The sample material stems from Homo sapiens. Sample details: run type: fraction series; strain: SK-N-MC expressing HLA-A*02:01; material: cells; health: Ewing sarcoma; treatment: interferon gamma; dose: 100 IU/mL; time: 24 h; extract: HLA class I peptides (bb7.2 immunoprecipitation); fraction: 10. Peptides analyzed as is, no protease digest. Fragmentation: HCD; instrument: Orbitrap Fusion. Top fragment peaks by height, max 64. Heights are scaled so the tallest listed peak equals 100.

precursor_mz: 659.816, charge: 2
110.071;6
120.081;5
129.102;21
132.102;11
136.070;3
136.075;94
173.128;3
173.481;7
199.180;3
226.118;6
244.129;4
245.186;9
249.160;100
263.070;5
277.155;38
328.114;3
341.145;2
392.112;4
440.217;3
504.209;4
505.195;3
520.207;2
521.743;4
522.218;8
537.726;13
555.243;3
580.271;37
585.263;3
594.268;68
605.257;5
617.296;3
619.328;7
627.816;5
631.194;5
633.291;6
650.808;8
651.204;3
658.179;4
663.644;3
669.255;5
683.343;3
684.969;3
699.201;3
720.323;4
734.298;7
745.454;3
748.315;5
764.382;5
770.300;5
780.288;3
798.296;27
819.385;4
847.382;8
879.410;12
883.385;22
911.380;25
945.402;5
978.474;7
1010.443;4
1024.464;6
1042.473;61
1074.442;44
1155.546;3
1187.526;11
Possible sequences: {"YIYDKDM[Oxidation]EII": "high"}
Mods: oxidation on M7
Calculated mass: 1317.6163 Da
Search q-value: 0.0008
Stretches of unproven order: D6-M7
Fragment assignments:
132.102: y1+
136.075: Imm-Y
244.129: int. DK
245.186: y2+
249.160: a2+
263.070: int. DM[Oxidation]
277.155: b2+
392.112: int. DM[Oxidation]E
440.217: b3+
505.195: int. DM[Oxidation]EI
520.207: int. KDM[Oxidation]E
521.743: y8++
522.218: int. YDKD
537.726: b8++
555.243: b4+
585.263: b9-H2O++
594.268: b9++
627.816: prec-CH4SO++
650.808: prec-H2O++
683.343: b5+
764.382: y6+
879.410: y7+
945.402: b7+
978.474: y8-CH4SO+
1010.443: b8-CH4SO+
1024.464: y8-H2O+
1042.473: y8+
1074.442: b8+
1155.546: y9+
1187.526: b9+